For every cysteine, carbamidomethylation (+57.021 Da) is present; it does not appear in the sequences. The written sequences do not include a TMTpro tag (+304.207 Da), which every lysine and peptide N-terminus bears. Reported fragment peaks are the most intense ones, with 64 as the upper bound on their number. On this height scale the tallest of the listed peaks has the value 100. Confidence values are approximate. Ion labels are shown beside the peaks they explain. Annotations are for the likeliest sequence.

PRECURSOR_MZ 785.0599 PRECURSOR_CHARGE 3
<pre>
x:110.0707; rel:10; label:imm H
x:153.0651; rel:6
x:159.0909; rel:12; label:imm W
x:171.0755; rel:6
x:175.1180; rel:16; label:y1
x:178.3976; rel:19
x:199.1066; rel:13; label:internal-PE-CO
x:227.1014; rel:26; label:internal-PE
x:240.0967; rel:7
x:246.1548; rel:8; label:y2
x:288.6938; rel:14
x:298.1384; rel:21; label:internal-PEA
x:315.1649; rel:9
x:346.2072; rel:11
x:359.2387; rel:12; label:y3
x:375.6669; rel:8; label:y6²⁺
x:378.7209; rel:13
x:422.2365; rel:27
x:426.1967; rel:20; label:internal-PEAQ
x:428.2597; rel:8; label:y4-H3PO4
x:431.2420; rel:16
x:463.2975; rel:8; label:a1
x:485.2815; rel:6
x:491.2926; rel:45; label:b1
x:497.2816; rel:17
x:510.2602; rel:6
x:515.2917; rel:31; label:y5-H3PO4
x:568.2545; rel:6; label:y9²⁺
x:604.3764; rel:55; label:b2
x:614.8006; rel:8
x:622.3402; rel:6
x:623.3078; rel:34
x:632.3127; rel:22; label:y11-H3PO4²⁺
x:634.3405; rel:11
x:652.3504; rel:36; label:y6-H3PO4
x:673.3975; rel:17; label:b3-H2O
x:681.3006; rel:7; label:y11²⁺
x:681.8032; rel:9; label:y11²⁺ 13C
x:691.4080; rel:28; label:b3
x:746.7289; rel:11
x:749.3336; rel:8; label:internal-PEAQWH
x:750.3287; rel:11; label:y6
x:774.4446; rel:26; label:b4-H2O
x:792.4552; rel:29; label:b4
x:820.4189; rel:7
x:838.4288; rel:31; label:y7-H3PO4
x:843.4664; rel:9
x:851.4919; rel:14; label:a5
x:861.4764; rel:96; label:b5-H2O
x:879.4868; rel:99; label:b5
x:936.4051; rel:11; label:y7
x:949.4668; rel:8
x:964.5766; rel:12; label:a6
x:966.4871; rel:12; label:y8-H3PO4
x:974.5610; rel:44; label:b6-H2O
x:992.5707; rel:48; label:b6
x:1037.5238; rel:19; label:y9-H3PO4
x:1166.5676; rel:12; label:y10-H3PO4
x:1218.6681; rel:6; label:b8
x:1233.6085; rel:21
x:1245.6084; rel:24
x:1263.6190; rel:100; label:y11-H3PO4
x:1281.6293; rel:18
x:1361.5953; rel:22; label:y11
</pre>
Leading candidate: WLSTSIPEAQWHSS[Phospho]LAR (prob. 90%); alternatively WLSTSIPEAQWHS[Phospho]SLAR (prob. 5%)
Calculated mass: 2352.1588 Da | Precursor mass error: -0.4 ppm | Explained intensity: 76% | Bond coverage: 12 of 16 | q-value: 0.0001 | From protein: Fatty acid synthase (FASN, P49327) | Organism: Homo sapiens | Measured neutral mass: 2352.158 Da

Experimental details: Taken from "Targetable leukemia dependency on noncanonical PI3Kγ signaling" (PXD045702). Source organism: Homo sapiens. Urea lysis, reduction/alkylation, LysC/trypsin digestion, TMTpro-18plex labelling, Fe-NTA phosphopeptide enrichment (mini-phos), StageTip desalting; nanoLC on Accucore C18 column, Orbitrap Fusion Lumos with FAIMSpro, high-resolution MS2. Experimental condition: extract: phosphopeptide enrichment (Fe-NTA). The proteins underwent trypsin digestion. Recorded with HCD fragmentation (instrument: Orbitrap Fusion Lumos).